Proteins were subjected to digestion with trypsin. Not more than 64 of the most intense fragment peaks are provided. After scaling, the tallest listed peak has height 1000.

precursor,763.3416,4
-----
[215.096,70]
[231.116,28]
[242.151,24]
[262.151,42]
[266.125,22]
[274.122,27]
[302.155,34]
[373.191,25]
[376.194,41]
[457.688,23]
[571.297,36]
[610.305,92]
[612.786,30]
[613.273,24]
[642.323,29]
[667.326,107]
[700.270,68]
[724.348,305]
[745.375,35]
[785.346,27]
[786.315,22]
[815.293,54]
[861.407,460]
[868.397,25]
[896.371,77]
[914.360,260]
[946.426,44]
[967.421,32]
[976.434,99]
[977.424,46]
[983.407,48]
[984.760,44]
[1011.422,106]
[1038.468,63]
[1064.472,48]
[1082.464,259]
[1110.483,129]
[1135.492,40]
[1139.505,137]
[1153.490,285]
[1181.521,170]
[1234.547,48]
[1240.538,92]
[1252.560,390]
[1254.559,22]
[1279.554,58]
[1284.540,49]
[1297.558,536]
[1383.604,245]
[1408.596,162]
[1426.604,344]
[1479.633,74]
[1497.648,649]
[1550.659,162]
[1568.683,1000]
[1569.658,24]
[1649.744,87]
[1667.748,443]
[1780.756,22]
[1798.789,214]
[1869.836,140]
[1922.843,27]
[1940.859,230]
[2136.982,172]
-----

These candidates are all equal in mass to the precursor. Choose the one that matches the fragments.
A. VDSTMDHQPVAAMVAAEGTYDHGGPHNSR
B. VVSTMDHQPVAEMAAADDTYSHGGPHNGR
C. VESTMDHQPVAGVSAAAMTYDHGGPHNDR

A; VDSTMDHQPVAAMVAAEGTYDHGGPHNSR. b and y ion matches: 26 for A, 4 for B and 2 for C.

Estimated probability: 0.99
Peak identities: int(MV) 231.116, int(VAA) 242.151, y2 262.151, int(HQ) 266.125, int(AAM) 274.122, int(AMV) 302.155, int(VAAM) 373.191, y3 376.194, b8++ 457.688, y5 610.305, y6 667.326, y7 724.348, b7 786.315, y8 861.407, b17-H2O++ 868.397, b8 914.360, y9 976.434, b9 1011.422, b10 1110.483, y10 1139.505, b11 1181.521, b12-H2O 1234.547, y11 1240.538, b12 1252.560, y12-H2O 1279.554, y12 1297.558, b13 1383.604, y13-H2O 1408.596, y13 1426.604, y14-H2O 1479.633, y14 1497.648, y15-H2O 1550.659, y15 1568.683, y16-H2O 1649.744, y16 1667.748, y17-H2O 1780.756, y17 1798.789, y18 1869.836, y19-H2O 1922.843, y19 1940.859, y21 2136.982